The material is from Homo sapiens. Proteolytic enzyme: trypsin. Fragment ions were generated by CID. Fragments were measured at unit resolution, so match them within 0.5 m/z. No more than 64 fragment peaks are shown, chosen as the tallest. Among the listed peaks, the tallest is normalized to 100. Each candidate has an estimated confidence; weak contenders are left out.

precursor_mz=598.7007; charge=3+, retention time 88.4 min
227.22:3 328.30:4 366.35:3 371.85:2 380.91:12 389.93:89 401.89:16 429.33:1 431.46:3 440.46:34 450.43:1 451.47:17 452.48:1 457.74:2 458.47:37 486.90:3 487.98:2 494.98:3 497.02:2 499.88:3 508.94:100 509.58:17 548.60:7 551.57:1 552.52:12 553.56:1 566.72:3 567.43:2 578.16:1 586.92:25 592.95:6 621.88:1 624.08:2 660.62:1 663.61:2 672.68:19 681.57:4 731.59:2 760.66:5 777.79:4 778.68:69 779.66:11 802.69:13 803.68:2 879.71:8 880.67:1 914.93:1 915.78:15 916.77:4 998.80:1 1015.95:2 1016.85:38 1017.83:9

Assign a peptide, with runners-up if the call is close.
(tmtpro)-LLEAAITPETK(tmtpro)
ID confidence: confident, 99%

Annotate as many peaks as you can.
y4^2 at 389.93, b5^2 at 401.89, y5-H2O^2 at 431.46, y5^2 at 440.46, y1 at 451.47, y1 isotope at 452.48, b6^2 at 458.47, b7^2 at 508.94, b8-H2O^2 at 548.60, y2 at 552.52, y2 isotope at 553.56, parent-H2O^3 at 592.95, b3 at 660.62, b10^2 at 672.68, y3 at 681.57, b4 at 731.59, y4-H2O at 760.66, y4 at 778.68, y4 isotope at 779.66, b5 at 802.69, b5 isotope at 803.68, y5 at 879.71, y5 isotope at 880.67, b6 at 915.78, b6 isotope at 916.77, b7 at 1016.85, b7 isotope at 1017.83